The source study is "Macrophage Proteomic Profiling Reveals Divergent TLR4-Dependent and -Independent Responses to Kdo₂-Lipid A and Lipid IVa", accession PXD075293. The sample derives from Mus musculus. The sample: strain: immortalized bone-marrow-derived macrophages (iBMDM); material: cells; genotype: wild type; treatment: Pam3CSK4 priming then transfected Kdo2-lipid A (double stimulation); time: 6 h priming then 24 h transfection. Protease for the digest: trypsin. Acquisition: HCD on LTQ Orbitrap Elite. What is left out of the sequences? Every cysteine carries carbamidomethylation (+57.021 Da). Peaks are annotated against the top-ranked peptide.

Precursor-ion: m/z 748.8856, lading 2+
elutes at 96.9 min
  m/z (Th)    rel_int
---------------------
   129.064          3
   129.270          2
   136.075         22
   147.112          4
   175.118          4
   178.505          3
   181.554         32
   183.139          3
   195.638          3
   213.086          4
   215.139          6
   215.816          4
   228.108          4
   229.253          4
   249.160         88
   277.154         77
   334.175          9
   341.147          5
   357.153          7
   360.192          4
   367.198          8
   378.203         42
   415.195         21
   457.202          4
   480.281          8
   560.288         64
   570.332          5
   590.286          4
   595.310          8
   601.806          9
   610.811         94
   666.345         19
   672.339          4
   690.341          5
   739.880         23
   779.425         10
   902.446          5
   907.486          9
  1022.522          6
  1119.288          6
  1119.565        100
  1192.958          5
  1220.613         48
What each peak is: no ion series assigned
First choice: unknown
Observed mass: 1495.757 Da